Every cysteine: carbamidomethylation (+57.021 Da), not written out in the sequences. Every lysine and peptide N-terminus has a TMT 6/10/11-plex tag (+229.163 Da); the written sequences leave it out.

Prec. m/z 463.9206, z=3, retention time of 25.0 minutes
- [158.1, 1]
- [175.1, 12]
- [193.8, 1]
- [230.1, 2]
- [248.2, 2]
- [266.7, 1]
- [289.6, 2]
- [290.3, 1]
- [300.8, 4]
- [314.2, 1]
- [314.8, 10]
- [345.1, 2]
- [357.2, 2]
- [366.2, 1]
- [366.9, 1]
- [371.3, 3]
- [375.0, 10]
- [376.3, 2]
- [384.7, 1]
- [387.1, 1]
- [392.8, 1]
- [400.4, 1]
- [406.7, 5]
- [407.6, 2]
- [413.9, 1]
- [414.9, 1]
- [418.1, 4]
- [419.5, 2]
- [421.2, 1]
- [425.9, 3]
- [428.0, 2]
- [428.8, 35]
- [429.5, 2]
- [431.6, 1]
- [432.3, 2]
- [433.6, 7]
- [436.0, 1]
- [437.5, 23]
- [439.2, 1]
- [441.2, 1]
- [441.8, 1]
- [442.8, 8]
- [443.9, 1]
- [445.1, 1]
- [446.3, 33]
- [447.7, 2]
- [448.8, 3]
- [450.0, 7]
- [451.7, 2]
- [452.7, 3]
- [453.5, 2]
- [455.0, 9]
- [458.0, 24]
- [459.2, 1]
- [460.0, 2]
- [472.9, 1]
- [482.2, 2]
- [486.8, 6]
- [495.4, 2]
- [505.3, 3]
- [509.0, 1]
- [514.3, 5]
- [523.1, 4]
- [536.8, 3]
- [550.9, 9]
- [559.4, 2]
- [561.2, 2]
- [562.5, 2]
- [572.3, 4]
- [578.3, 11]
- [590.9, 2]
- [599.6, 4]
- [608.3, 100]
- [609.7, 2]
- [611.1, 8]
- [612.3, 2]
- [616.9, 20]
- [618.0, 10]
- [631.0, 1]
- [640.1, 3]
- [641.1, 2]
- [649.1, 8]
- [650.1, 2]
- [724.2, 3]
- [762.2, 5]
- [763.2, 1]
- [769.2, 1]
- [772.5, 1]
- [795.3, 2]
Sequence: RLELACQDR
Conf.: near certain
Mods: only the fixed ones
Calculated mass: 1388.7397 Da
Precursor mass error: +0.2 ppm
Share of listed intensity explained: 52%
Bonds covered: 7 of 8
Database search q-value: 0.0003
Source protein: BTB/POZ domain-containing protein 8 (Btbd8, D3YUB6)
Organism: Mus musculus
Order not fixed by the main ion series: R1-L2
Assignments: 175.1 y1, 314.8 b3²⁺, 371.3 b4²⁺, 406.7 b5²⁺, 418.1 y3, 437.5 y7-H2O²⁺ or y7-NH3²⁺, 446.3 y7²⁺, 458.0 p-H2O³⁺, 486.8 b6²⁺, 550.9 b7²⁺, 578.3 y4, 608.3 b8²⁺, 649.1 y5, 650.1 y5 isotope, 762.2 y6, 763.2 y6 isotope

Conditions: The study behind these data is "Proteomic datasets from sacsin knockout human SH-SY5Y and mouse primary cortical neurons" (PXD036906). The analysed material came from Mus musculus. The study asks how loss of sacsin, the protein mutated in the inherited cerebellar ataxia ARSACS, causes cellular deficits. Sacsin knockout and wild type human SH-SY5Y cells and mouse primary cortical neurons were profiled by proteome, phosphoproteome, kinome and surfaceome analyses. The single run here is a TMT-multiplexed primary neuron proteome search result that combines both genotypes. The protease here was trypsin. Which fragmentation method? CID. Fragment masses are of low resolution, good to about 0.5 m/z.